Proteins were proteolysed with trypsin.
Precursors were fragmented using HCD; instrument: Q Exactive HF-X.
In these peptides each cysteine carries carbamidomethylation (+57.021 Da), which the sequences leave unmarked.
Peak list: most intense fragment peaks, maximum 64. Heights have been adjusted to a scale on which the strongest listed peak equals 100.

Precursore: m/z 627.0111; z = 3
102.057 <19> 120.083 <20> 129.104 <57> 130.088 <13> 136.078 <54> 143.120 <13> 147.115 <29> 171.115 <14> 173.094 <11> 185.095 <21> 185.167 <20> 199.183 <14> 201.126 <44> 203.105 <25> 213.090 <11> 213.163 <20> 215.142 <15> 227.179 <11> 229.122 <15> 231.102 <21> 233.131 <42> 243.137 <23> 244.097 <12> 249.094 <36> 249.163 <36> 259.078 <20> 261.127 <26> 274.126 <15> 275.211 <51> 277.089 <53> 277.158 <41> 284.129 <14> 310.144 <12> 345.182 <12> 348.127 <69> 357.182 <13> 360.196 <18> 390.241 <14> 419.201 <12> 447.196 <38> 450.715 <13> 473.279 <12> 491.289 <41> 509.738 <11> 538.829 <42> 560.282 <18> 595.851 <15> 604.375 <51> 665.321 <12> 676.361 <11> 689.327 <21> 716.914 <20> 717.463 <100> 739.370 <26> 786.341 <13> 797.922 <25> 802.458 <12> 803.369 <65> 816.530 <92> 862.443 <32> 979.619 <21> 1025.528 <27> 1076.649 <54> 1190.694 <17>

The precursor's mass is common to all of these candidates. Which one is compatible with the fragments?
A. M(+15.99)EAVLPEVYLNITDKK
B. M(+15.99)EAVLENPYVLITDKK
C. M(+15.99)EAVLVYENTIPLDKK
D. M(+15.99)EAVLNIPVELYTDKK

Best fit: B
Matched b and y ions: 10 for A, 18 for B, 8 for C and 9 for D.

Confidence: confident, 99%
Fragment annotation: 102.057 (imm(E)); 129.104 (y1-H2O+); 130.088 (y1-NH3+); 136.078 (imm(Y)); 143.120 (internal AV-CO); 147.115 (y1+); 171.115 (internal AV); 185.167 (internal VL-CO); 199.183 (internal LI-CO); 213.090 (b2-CH4SO+); 213.163 (internal VL); 215.142 (internal IT); 227.179 (internal LI); 233.131 (internal PY-CO); 243.137 (internal LE); 244.097 (internal EN); 249.094 (a2+); 259.078 (b2-H2O+); 261.127 (internal PY); 275.211 (y2+); 277.089 (b2+); 284.129 (b3-CH4SO+); 345.182 (internal TDK); 348.127 (b3+); 357.182 (internal LEN); 360.196 (internal PYV); 390.241 (y3+); 419.201 (a4+); 447.196 (b4+); 473.279 (y4-H2O+); 491.289 (y4+); 538.829 (y9++); 560.282 (b5+); 595.851 (y10++); 604.375 (y5+); 689.327 (b6+); 716.914 (y12++); 717.463 (y6+); 739.370 (b7-CH4SO+); 786.341 (b7-NH3+); 803.369 (b7+); 816.530 (y7+); 1076.649 (y9+); 1190.694 (y10+)